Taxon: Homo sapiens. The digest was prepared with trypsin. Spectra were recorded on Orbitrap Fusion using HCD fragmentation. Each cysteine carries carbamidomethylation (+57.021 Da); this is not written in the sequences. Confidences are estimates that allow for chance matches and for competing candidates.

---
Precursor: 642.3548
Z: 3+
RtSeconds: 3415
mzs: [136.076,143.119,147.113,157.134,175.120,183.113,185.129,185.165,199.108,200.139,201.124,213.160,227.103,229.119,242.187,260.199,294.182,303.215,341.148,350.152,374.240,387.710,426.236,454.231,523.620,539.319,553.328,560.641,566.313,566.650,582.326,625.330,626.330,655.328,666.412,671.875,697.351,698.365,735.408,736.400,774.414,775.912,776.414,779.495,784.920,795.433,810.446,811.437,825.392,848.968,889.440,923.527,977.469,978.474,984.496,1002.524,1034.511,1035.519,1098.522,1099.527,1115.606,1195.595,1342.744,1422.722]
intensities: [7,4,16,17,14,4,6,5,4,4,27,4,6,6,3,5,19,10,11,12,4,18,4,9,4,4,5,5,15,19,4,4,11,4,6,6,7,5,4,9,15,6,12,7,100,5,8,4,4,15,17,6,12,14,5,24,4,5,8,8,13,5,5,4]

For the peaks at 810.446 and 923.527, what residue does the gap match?
The gap comes to 113.081. The residue that fits is leucine or isoleucine (L/I), residue mass 113.084.

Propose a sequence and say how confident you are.
* DIKPENLLLDERDNLK - 0.99

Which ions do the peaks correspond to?
| m/z | ion |
|---|---|
| 147.113 | y1 |
| 199.108 | internal PE-CO |
| 201.124 | a2 |
| 227.103 | internal PE |
| 229.119 | b2 |
| 242.187 | y2-H2O |
| 260.199 | y2 |
| 341.148 | internal PEN |
| 374.240 | y3 |
| 387.710 | y6++ |
| 454.231 | internal PENL |
| 566.313 | y14+++ |
| 566.650 | y14+++ 13C |
| 671.875 | y11++ |
| 697.351 | b6 |
| 736.400 | y12++ |
| 774.414 | y6 |
| 775.912 | y13-H2O++ |
| 776.414 | b13++ |
| 784.920 | y13++ |
| 810.446 | b7 |
| 848.968 | y14++ |
| 889.440 | y7 |
| 923.527 | b8 |
| 1002.524 | y8 |
| 1115.606 | y9 |
| 1342.744 | y11 |